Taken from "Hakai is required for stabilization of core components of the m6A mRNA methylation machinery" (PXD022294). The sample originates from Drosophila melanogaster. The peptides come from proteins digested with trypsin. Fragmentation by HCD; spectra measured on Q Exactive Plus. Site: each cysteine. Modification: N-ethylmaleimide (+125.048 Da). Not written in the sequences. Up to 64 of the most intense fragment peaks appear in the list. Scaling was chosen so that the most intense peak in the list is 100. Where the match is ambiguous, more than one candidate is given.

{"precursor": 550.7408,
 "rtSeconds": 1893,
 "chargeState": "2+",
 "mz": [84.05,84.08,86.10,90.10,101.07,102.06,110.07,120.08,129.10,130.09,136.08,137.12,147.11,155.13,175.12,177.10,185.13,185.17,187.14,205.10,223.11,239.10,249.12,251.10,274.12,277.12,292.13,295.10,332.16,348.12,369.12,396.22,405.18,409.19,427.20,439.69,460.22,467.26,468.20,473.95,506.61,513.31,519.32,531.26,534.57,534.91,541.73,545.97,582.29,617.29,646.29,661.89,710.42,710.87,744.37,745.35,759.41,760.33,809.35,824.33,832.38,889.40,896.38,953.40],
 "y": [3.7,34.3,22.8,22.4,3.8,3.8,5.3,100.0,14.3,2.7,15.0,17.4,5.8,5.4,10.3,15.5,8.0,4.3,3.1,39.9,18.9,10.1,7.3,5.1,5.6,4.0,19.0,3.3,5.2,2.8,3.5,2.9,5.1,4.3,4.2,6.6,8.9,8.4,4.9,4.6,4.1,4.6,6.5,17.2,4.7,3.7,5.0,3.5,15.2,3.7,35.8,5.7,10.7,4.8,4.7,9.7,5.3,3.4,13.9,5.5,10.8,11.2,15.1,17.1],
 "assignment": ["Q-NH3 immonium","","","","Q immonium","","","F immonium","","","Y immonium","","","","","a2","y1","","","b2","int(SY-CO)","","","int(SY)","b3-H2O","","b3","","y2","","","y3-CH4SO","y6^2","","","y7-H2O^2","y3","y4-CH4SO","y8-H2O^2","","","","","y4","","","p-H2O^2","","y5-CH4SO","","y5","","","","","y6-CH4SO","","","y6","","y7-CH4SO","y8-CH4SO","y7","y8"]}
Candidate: FGSYDAQM[Oxidation]R[Label:13C(6)15N(4)], probability 0.99
Modified residues: oxidation on M8 and a heavy SILAC label on R9
Calculated mass: 1099.4632 Da
Mass error: +3.5 ppm
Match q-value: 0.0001
Organism: Drosophila melanogaster
Observed mass: 1099.467 Da
Residues whose order the peaks leave open: none